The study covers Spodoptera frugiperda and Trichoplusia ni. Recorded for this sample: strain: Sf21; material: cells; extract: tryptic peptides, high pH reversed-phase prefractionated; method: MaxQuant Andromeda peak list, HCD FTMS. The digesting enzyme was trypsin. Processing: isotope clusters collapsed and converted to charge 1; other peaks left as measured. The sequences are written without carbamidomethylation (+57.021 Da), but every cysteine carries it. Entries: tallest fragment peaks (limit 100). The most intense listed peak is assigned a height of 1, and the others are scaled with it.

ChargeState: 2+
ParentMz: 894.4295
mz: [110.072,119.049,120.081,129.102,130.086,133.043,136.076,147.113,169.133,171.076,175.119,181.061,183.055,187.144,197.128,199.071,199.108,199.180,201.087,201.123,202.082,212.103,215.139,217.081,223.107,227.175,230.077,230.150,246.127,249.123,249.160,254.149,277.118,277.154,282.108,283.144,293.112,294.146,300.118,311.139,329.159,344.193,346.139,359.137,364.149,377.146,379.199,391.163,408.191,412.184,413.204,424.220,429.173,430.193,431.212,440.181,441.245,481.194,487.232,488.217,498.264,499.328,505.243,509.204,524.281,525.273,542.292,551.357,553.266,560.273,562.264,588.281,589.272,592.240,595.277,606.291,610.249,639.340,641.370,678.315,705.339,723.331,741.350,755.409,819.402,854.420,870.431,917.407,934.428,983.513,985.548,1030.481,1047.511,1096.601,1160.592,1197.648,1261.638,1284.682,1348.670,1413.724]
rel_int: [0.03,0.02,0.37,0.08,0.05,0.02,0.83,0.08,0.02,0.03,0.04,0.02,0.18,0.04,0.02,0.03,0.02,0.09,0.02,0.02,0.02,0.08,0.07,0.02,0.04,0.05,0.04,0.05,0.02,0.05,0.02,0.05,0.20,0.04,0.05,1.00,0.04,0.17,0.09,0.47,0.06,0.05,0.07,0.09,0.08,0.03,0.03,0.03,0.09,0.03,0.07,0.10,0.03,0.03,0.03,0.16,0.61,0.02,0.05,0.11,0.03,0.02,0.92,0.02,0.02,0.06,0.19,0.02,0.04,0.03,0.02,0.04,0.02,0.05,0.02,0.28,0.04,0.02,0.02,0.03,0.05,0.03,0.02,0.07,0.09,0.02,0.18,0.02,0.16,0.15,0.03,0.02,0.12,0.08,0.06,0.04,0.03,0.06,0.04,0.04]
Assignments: {"147.113": "y_1", "294.146": "y_2", "408.191": "y_3", "505.243": "y_4", "606.291": "y_5", "819.402": "y_7", "934.428": "y_8", "1047.511": "y_9", "1160.592": "y_10", "1261.638": "y_11", "1348.670": "y_12", "311.139": "b_2", "440.181": "b_3", "741.350": "b_6", "129.102": "y_1-H2O", "130.086": "y_1-NH3", "230.150": "y_2-CH4SO", "277.118": "y_2-NH3", "344.193": "y_3-CH4SO", "391.163": "y_3-NH3", "441.245": "y_4-CH4SO", "487.232": "y_4-H2O", "488.217": "y_4-NH3", "542.292": "y_5-CH4SO", "588.281": "y_5-H2O", "870.431": "y_8-CH4SO", "917.407": "y_8-NH3", "983.513": "y_9-CH4SO", "1030.481": "y_9-NH3", "1096.601": "y_10-CH4SO", "1197.648": "y_11-CH4SO", "1284.682": "y_12-CH4SO", "1413.724": "y_13-CH4SO", "509.204": "b_4-H2O", "610.249": "b_5-H2O", "723.331": "b_6-H2O", "283.144": "a_2", "412.184": "a_3", "187.144": "int. TL-CO", "197.128": "int. TL-H2O", "199.071": "int. ES-H2O", "199.108": "int. TP", "199.180": "int. LI-CO", "201.123": "int. VT", "202.082": "int. DN-CO", "212.103": "int. PN", "215.139": "int. TL", "217.081": "int. ES", "227.175": "int. LI", "230.077": "int. DN", "346.139": "int. FES-H2O", "359.137": "int. PNM[Oxidation]", "364.149": "int. FES", "430.193": "int. DNVT", "431.212": "int. ESTL", "120.081": "Imm-F", "136.076": "Imm-Y"}
Putative peptide: YFESTLIDNVTPNM[Oxidation]K (confidence 99%)
Modifications: oxidation on M14
Theoretical neutral mass: 1786.8448 Da
Neutral mass: 1786.844 Da
Order taken from the database: Y1-F2, N9-V10